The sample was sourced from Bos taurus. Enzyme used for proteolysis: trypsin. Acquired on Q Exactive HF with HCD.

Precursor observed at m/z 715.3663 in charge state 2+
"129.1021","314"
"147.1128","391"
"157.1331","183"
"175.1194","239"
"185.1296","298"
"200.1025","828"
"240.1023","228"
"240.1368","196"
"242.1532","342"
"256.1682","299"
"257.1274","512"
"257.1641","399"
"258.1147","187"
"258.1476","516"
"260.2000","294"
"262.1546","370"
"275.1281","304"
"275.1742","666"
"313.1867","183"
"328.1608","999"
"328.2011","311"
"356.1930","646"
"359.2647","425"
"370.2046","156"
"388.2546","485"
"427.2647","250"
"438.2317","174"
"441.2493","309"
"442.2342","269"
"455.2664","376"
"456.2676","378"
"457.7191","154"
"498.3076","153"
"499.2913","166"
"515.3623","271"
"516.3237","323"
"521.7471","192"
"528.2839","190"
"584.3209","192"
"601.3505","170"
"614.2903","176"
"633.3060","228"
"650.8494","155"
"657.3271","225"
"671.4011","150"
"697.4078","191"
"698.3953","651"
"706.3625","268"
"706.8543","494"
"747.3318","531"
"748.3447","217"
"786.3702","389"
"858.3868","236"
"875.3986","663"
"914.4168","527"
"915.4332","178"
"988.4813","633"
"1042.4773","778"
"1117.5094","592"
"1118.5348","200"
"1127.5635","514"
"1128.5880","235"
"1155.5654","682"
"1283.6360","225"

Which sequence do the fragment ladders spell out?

Since the precursor at m/z 715.3663 has charge 2+, its neutral mass is 1428.718 Da.

From a start of water plus a proton (19.018), the y ions read from the C-terminal end:
y1 147.1128: +128.0950 = K
y2 275.1742: +128.0614 = Q
y3 388.2546: +113.0804 = L/I
y4 516.3237: +128.0691 = Q
The whole peptide (MH+) lies 913.40 above the last y ion, matching residues not identified by this step

b series | from N-terminus | start H+ (1.007):
b? 528.2839: +527.2766 = residues not identified by this step
b? 657.3271: +129.0432 = E
b? 786.3702: +129.0431 = E
b? 914.4168: +128.0466 = Q
b? 1042.4773: +128.0605 = Q
b? 1155.5654: +113.0881 = L/I
b? 1283.6360: +128.0706 = Q
Remaining mass between the last b ion and MH+ - H2O: 128.08 = K

These singly charged ions give only part of the sequence: <527.2766>EEQQLQK. L is written for L/I.

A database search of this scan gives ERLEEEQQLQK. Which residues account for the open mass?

527.2766: ERLE, 527.270 by calculation
The peptide's calculated mass is 1428.721 Da.

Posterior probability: 99%
Annotated peaks: 1042.4773 b8, 1155.5654 b9, 275.1742 y2, 914.4168 b7, 258.1476 y2-NH3, 1127.5635 y9-NH3, 706.8543 parent-NH3(2+), 388.2546 y3, 257.1641 y2-H2O, 147.1128 y1, 786.3702 b6, 516.3237 y4, 129.1021 y1-H2O, 706.3625 parent-H2O(2+), 633.3060 b10-H2O(2+), 657.3271 b5, 1283.6360 b10, 521.7471 b8(2+), 528.2839 b4, 499.2913 y4-NH3, 650.8494 y10(2+), 457.7191 b7(2+), 498.3076 y4-H2O